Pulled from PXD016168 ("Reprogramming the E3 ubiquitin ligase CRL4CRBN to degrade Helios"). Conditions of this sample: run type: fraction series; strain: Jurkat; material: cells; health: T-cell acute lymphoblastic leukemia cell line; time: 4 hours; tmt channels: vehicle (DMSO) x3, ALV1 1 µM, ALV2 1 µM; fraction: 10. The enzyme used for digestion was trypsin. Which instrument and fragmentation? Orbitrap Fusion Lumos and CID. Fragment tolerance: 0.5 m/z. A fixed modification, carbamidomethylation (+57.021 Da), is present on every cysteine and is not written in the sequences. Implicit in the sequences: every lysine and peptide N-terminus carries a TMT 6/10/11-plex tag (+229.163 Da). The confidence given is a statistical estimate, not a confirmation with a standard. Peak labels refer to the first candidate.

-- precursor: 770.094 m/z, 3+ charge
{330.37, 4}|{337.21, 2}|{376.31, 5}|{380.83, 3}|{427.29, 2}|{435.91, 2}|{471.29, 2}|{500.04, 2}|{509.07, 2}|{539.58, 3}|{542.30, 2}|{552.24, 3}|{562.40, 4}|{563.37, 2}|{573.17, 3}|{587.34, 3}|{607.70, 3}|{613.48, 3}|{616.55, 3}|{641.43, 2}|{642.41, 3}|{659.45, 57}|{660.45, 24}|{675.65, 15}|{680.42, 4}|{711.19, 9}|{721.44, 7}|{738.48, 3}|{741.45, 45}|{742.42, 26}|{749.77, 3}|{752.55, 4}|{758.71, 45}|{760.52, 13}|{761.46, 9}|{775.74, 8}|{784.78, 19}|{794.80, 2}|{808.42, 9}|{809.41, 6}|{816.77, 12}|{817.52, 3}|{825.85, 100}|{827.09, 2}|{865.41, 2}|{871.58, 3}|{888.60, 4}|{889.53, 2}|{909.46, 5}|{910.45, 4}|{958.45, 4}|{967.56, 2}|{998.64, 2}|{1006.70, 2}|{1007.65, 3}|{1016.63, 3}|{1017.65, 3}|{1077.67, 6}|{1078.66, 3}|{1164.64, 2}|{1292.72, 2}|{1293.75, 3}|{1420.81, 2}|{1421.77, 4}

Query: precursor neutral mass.
2307.260 Da. Working: subtract the proton mass 1.00728 from the m/z, then multiply by 3.

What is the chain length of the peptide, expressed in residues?
Length: 20 residues.

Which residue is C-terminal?
Lysine, symbol K.

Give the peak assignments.
376.31 [y1 +K] | 562.40 [y3 +GE] | 659.45 [y4 +P] | 760.52 [y5 +T] | 380.83 [y5^2] | 888.60 [y6 +Q] | 1016.63 [y8 +GA] | 616.55 [y10^2 +SQ] | 784.78 [y14^2] | 471.29 [b3 +AGL] | 542.30 [b4 +A] | 613.48 [b5 +A] | 741.45 [b6 +Q] | 1006.70 [b9 +PPA] | 1077.67 [b10 +A] | 1164.64 [b11 +S] | 1292.72 [b12 +Q] | 675.65 [b13^2 +G] | 1420.81 [b14 +A] | 711.19 [b14^2] | 825.85 [b16^2 +QT] | 642.41 [y4-NH3] | 871.58 [y6-NH3] | 816.77 [b16-H2O^2] | 660.45 [y4 M+1] | 742.42 [b6 M+1] | 889.53 [y6 M+1] | 1078.66 [b10 M+1]

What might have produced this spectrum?
AGLAAQPPAASQGAQTPGEK
Posterior probability: 0.99

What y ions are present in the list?
y1, y3, y4, y5, y6, y8, y10 and y14.

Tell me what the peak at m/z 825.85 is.
m/z 825.85 corresponds to b16^2, i.e. the first 16 residues (AGLAAQPPAASQGAQT), charge 2+.